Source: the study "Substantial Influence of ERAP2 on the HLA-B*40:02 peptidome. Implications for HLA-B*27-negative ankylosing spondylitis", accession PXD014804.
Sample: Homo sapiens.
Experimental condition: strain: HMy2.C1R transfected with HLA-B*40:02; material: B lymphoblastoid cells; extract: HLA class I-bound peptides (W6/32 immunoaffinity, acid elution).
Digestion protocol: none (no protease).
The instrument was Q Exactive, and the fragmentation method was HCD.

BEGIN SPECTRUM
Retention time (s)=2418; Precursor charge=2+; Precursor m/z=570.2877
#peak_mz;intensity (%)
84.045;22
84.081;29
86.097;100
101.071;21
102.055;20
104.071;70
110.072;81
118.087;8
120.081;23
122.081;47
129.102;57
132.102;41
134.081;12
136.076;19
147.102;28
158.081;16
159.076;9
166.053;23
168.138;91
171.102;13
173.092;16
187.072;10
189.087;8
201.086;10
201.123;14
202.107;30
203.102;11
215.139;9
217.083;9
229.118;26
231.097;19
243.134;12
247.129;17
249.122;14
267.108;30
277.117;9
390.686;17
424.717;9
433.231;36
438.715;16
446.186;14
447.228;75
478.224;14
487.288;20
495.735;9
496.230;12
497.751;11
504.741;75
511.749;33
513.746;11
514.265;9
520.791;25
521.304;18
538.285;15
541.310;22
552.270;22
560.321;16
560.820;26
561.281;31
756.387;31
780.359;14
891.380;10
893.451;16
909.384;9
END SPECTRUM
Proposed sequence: HEKQQELDL
Confidence: very high, 98%
Theoretical neutral mass: 1138.5619 Da | Share of listed intensity explained: 42% | Bond coverage: 4 of 8 | Stretches of unproven order: H1-E2, K3-E6
Marked peaks: imm(E-H2O) = 84.05 | imm(K-NH3) = 84.08 | imm(L/I) = 86.10 | imm(Q) = 101.07 | imm(E) = 102.06 | imm(H) = 110.07 | y1 = 132.10 | y2-H2O = 229.12 | y2 = 247.13 | b2 = 267.11 | b6++ = 390.69 | b7-NH3++ = 438.72 | b7++ = 447.23 | b8-H2O++ = 495.74 | b8-NH3++ = 496.23 | b8++ = 504.74 | internal-EKQQ = 514.27 | precursor-H2O++ = 561.28 | b6 = 780.36 | b7 = 893.45